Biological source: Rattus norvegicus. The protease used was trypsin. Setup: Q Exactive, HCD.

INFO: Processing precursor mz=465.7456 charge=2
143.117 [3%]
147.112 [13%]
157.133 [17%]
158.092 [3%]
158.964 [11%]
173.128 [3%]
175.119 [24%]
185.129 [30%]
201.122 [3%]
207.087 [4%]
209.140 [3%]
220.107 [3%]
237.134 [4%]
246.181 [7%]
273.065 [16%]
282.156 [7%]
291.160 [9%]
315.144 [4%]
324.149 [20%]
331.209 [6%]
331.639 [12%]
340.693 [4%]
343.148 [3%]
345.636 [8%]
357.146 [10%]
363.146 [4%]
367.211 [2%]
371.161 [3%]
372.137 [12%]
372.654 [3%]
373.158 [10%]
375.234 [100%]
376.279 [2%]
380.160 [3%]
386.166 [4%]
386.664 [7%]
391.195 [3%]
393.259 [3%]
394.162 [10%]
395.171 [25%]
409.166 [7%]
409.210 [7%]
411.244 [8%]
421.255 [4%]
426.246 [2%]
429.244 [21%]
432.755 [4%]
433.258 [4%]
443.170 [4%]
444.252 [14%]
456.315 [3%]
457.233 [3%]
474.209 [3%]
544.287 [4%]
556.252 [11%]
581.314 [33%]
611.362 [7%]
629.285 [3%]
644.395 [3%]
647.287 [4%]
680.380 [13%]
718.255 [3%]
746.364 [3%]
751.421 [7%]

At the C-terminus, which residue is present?
It is arginine (R).

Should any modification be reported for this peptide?
Yes, the peptide bears dioxidation on C5.

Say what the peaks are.
a2 = 157.13, y1-NH3 = 158.09, y1 = 175.12, b2 = 185.13, y5-H2O++ = 315.14, y5++ = 324.15, y3 = 375.23, a4 = 393.26, b4 = 421.26, internal AVHC(diox) = 443.17, precursor-NH3++ = 457.23, b5 = 556.25, y5-H2O = 629.29, y5 = 647.29, y6 = 746.36

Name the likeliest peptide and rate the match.
IAVHC(diox)TVR
Estimated confidence: 90%

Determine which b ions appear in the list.
b2, b4 and b5.

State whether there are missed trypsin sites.
None were missed.